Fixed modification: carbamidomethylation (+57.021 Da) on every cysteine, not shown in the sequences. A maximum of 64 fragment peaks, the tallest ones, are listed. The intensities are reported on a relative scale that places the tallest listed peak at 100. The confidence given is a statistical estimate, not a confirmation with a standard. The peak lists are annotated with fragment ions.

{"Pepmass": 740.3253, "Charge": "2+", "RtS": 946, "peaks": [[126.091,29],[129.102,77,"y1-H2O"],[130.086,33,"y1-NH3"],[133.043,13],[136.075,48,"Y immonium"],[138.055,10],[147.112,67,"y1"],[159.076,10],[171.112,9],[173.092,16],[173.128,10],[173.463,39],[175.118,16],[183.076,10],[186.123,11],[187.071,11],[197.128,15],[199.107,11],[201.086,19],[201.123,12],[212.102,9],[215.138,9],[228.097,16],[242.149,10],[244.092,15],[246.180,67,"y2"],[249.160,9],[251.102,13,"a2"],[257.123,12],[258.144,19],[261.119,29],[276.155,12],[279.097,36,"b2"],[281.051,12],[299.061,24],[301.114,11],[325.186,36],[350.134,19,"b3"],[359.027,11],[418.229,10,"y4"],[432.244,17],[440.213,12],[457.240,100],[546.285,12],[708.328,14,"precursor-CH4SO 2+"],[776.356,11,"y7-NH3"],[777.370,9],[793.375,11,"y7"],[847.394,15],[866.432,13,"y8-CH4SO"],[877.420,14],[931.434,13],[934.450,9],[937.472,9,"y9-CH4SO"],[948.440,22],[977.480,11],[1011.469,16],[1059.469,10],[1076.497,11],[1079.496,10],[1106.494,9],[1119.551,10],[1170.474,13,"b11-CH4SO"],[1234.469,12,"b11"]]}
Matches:
- YDAEAHDM(ox)IGDVK, almost certain
Mods: oxidation on M8 | Monoisotopic mass: 1478.6348 Da | Precursor mass error: +0.9 ppm | Intensity explained: 37% | Bond coverage: 6 of 12 | Order not fixed by the main ion series: Y1-D2, E4-H6, D7-I9, G10-D11

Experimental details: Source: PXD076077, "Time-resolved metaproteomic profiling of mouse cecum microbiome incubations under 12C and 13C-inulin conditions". The enzyme used for digestion was trypsin. For these measurements the instrument was Orbitrap Fusion and fragmentation was done by HCD.